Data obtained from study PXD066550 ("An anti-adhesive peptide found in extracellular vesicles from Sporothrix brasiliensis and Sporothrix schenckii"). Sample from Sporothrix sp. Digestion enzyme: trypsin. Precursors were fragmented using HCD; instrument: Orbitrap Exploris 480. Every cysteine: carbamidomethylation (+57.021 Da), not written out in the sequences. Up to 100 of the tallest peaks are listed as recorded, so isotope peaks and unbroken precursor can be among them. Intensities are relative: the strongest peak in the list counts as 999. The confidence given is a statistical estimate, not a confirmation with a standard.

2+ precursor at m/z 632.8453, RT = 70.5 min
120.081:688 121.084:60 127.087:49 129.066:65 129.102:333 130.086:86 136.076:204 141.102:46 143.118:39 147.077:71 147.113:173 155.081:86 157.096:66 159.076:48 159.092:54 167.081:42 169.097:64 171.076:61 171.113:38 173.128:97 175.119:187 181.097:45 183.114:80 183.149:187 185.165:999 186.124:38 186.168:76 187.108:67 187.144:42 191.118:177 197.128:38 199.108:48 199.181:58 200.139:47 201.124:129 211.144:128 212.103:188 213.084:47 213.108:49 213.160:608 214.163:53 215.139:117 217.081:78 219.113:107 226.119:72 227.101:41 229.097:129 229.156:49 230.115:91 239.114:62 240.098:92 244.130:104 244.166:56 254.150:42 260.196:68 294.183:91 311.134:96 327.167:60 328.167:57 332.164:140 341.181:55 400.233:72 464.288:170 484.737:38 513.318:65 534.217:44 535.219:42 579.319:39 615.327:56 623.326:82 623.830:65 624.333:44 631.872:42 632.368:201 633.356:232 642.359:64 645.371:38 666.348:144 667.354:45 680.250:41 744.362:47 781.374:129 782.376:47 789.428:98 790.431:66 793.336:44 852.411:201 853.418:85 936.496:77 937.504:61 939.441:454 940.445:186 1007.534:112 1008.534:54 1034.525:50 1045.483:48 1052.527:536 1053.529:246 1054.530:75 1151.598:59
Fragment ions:
* 147.113 = y1 +K
* 260.196 = y2 +L
* 464.288 = y4 +GF
* 579.319 = y5 +D
* 666.348 = y6 +S
* 781.374 = y7 +D
* 852.411 = y8 +A
* 939.441 = y9 +S
* 1052.527 = y10 +L
* 1151.598 = y11 +V
* 213.160 = b2 +IV
* 129.102 = y1-H2O
* 130.086 = y1-NH3
* 1034.525 = y10-H2O
* 185.165 = a2
* 159.076 = internal SA
* 173.128 = internal LS-CO
* 183.114 = internal LS-H2O
* 201.124 = internal LS
* 120.081 = imm. F
* 121.084 = imm. F iso1
* 186.168 = a2 iso1
* 214.163 = b2 iso1
* 667.354 = y6 iso1
* 782.376 = y7 iso1
* 853.418 = y8 iso1
* 940.445 = y9 iso1
* 1053.529 = y10 iso1
* 1054.530 = y10 iso2
Ranked matches:
- IVLSADSDGFLK - 0.99
Modifications: none
Chemical formula: C57H93N13O19
Calculated mass: 1263.6711 Da
Mass error: +3.9 ppm
Bonds covered: 10 of 11
Observed mass: 1263.676 Da
Residues whose order the peaks leave open: G9-F10